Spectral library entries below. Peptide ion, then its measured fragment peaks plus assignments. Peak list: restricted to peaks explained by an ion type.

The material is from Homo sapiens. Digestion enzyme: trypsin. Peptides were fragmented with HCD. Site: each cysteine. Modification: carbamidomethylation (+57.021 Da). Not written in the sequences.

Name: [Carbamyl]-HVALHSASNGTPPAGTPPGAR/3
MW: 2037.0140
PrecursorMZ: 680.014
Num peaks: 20
153.077 3 a1
175.119 3 y1
181.072 4 b1
266.150 3 internal PPA
280.140 4 b2
327.167 6 internal PAGT
351.177 8 b3
412.225 14 y9++
451.747 3 y10-H2O++
460.751 100 y10++
464.262 3 b4
480.259 3 y5-NH3
497.284 22 y5
601.325 5 b5
655.353 15 y7
726.384 18 y8
823.443 53 y9
920.496 48 y10
1100.526 22 b11-H2O
1118.535 14 b11
Match probability: 0.99